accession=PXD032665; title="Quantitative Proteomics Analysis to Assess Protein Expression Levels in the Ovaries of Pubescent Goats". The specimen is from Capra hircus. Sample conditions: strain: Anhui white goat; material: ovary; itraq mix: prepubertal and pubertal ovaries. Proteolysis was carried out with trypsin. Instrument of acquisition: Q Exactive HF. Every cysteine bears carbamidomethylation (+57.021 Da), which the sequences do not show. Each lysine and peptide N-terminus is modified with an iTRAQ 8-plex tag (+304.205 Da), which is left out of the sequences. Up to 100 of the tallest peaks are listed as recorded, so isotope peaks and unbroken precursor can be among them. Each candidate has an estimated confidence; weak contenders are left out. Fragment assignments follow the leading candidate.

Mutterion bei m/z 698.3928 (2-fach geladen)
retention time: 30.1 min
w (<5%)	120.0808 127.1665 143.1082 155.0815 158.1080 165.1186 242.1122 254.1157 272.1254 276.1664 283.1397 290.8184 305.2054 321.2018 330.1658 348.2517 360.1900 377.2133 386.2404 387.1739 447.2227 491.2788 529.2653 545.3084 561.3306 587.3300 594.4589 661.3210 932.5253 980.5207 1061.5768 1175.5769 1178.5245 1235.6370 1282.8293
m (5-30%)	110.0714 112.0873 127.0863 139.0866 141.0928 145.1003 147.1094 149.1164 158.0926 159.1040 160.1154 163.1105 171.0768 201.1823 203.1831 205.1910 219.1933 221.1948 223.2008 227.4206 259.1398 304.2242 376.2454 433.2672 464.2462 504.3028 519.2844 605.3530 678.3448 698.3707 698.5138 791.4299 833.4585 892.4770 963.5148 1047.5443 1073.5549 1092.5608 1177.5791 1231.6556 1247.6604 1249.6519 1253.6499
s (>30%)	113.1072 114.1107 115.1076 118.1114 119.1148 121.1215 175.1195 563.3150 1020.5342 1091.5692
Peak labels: 175.1195 is y1 +R, 276.1664 is y2 +T, 377.2133 is y3 +T, 464.2462 is y4 +S, 563.3150 is y5 +V, 678.3448 is y6 +D, 791.4299 is y7 +L, 892.4770 is y8 +T, 963.5148 is y9 +A, 1020.5342 is y10 +G, 376.2454 is b1 +A, 433.2672 is b2 +G, 504.3028 is b3 +A, 605.3530 is b4 +T, 833.4585 is b6 +LD, 932.5253 is b7 +V, 158.0926 is y1-NH3, 259.1398 is y2-NH3, 360.1900 is y3-NH3, 447.2227 is y4-NH3, 545.3084 is y5-H2O, 661.3210 is y6-NH3, 348.2517 is a1, 330.1658 is internal-TLD, 112.0873 is imm(R-NH3), 113.1072 is reporter, 114.1107 is reporter, 115.1076 is reporter, 118.1114 is reporter, 119.1148 is reporter, 121.1215 is reporter
Likeliest peptide: AGATLDVSTTR (confidence 0.99)
Modifications: only the fixed ones
Mass error: +2.7 ppm
Explained intensity: 62%
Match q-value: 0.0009
Neutral mass: 1394.771 Da